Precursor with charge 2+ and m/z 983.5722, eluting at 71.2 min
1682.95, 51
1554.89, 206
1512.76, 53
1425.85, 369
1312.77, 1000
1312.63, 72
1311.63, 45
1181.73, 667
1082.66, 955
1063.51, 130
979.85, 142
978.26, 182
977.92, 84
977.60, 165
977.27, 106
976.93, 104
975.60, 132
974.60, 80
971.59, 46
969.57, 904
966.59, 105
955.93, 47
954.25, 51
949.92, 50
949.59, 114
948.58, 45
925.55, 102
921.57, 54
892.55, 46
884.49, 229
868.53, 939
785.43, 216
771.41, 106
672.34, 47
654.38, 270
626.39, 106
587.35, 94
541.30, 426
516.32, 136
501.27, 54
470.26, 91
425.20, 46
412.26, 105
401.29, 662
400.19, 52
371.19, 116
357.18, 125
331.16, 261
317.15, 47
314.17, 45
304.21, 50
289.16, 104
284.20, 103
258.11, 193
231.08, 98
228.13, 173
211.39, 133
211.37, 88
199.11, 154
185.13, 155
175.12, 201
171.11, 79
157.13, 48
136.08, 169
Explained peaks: 157.13 a2, 171.11 int(TP-CO), 175.12 y1, 185.13 b2, 199.11 int(TP), 228.13 int(VQ), 258.11 int(QE), 284.20 b3, 357.18 int(VQE), 371.19 int(QEI), 401.29 y3, 412.26 b4, 470.26 int(LVQE), 516.32 y4, 541.30 b5, 587.35 y5, 626.39 a6, 654.38 b6, 785.43 b7, 868.53 y8, 884.49 b8, 969.57 y9, 1082.66 y10, 1181.73 y11, 1312.77 y12, 1425.85 y13, 1554.89 y14, 1682.95 y15
Proposed peptides:
- ALVQEIMVITPAIAN(+0.98)LIR [99%]
Mods: deamidation on N15
Formula: C89H156N22O25S
Precursor error: -1.7 ppm
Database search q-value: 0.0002
Measured neutral mass: 1965.130 Da

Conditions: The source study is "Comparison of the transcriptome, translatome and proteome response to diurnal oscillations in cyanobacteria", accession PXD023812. Species: Synechocystis sp. PCC 6803 substr. GT-I. enzyme=trypsin. The spectra come from Q Exactive HF, and fragmentation was by HCD.